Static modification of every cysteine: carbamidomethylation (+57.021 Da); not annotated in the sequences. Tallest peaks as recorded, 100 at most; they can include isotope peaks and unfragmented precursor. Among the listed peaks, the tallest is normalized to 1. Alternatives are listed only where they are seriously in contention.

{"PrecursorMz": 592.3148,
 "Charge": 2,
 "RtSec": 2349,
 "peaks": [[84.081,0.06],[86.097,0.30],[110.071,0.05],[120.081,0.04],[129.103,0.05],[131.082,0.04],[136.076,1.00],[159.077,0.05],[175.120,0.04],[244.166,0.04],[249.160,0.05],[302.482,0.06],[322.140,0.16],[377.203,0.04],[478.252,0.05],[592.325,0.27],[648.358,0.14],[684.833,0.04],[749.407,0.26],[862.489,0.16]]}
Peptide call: TGYITGITTEK
Probability correct: 0.99
Competing matches: none in contention
Mods: none; Precursor error: +1.5 ppm; Share of listed intensity explained: 80%; Backbone bonds with an ion: 6 of 10; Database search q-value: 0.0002; Observed mass: 1182.615 Da
What each peak is: 377.203 -> y3 +TEK, 478.252 -> y4 +T, 648.358 -> y6 +GI, 749.407 -> y7 +T, 862.489 -> y8 +I, 159.077 -> b2 +TG, 322.140 -> b3 +Y, 129.103 -> y1-H2O, 131.082 -> a2, 84.081 -> immonium K-NH3, 86.097 -> immonium L/I, 136.076 -> immonium Y

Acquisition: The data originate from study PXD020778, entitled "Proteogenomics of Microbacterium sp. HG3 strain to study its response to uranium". The biological source of the sample is Microbacterium sp. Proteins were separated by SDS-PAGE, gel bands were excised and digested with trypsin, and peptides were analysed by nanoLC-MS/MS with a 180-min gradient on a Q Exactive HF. The sample: strain: HG3. Proteins were digested with trypsin. Run on Q Exactive HF.